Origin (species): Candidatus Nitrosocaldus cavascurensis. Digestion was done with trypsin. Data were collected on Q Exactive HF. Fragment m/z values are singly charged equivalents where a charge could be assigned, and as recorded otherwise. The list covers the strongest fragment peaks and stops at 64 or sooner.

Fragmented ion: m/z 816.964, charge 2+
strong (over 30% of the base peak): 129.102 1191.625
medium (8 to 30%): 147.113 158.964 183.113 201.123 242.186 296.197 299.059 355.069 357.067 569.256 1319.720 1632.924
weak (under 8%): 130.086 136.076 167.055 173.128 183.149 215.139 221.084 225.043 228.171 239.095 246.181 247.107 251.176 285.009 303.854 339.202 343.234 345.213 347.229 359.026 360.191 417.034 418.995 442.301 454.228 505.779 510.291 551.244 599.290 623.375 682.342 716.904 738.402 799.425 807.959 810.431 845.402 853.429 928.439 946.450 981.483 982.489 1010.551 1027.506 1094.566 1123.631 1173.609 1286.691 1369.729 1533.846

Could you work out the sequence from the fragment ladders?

The 2+ precursor ion, m/z 816.964, has neutral mass 1631.913 Da.

Series: y; read from: C-terminus; start: water plus a proton (19.018):
y1 147.113: +128.095 = K
y2 246.181: +99.068 = V
y3 347.229: +101.048 = T
y4 510.291: +163.062 = Y
y5 623.375: +113.084 = L/I
y6 738.402: +115.027 = D
y7 853.429: +115.027 = D
y8 981.483: +128.054 = Q
y9 1094.566: +113.083 = L/I
y10 1191.625: +97.059 = P
y11 1319.720: +128.095 = K
y13 1533.846: +214.126 = a gap that could be L/I + T
From the last y ion to the whole peptide (MH+): 99.07 = V

Here is the b series, read from the N-terminus and starting from a proton (1.007):
b2 201.123: +200.116 = a gap that could be L/I + S, or T + V
b4 442.301: +241.178 = a gap that could be K + L/I
b 1010.551: +568.250 = residues not identified by this step
b 1123.631: +113.080 = L/I
b 1286.691: +163.060 = Y
Between the last b ion and the whole peptide (MH+ - H2O): 328.22 = residues not identified by this step

b 201.123 plus y 1533.846 differs from the neutral mass plus two protons by 101.04 = T
b 201.123 plus y 1319.720 differs from the neutral mass plus two protons by 113.09 = L/I

Assigned peptide VTLKPLQDDIYTVK, theoretical mass 1631.913 Da. These steps cannot tell L from I.

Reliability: 99%
Labelled peaks: 147.11 is y1 +K, 246.18 is y2 +V, 347.23 is y3 +T, 510.29 is y4 +Y, 623.38 is y5 +I, 738.40 is y6 +D, 853.43 is y7 +D, 981.48 is y8 +Q, 1094.57 is y9 +L, 1191.63 is y10 +P, 1319.72 is y11 +K, 716.90 is y12++ +L, 1533.85 is y13 +T, 201.12 is b2 +VT, 442.30 is b4 +LK, 1010.55 is b9, 505.78 is b9++, 1123.63 is b10 +I, 1286.69 is b11 +Y, 129.10 is y1-H2O, 130.09 is y1-NH3, 228.17 is y2-H2O, 1173.61 is y10-H2O, 183.11 is b2-H2O, 296.20 is b3-H2O, 1369.73 is b12-H2O, 173.13 is a2, 807.96 is precursor-H2O++, 1632.92 is precursor, 215.14 is internal TL, 242.19 is internal LK, 339.20 is internal PLQ, 343.23 is internal TLK, 454.23 is internal PLQD, 569.26 is internal PLQDD, 682.34 is internal PLQDDI, 136.08 is immonium Y, 982.49 is y8 isotope